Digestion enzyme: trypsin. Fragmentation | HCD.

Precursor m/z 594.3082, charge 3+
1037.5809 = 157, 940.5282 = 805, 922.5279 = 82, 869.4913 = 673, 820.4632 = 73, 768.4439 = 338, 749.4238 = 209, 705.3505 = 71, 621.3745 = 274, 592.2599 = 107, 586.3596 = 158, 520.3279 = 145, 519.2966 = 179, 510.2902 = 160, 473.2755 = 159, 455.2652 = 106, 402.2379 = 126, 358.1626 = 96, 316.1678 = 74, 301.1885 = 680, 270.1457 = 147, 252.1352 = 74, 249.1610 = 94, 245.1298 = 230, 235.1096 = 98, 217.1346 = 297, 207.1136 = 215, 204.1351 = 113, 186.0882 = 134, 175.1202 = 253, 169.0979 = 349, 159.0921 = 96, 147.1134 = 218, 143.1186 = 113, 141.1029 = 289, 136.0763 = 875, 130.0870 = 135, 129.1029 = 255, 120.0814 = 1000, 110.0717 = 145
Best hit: YADELIANAAYIATPGK (confident)
Elemental formula: C81H125N19O26
Calculated mass: 1779.9043 Da
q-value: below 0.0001
Order not fixed by the main ion series: Y1-A2, D3-L5, A7-A9
Peak identities: 136.0763 (immonium Y), 301.1885 (y3), 129.1029 (y1-H2O), 147.1134 (y1), 207.1136 (a2), 749.4238 (y7), 473.2755 (y5), 586.3596 (y6), 270.1457 (int. ATP), 130.0870 (y1-NH3), 402.2379 (y4), 204.1351 (y2), 592.2599 (b5), 455.2652 (y5-H2O), 235.1096 (b2), 358.1626 (int. DEL), 252.1352 (int. ATP-H2O), 820.4632 (y8), 705.3505 (b6)
Probably mixed in: FPATFTFVVR (2+, m/z 592.83): 175.1202 (y1), 245.1298 (b2), 316.1678 (b3), 520.3279 (y4), 621.3745 (y5), 768.4439 (y6), 869.4913 (y7), 940.5282 (y8), 1037.5809 (y9)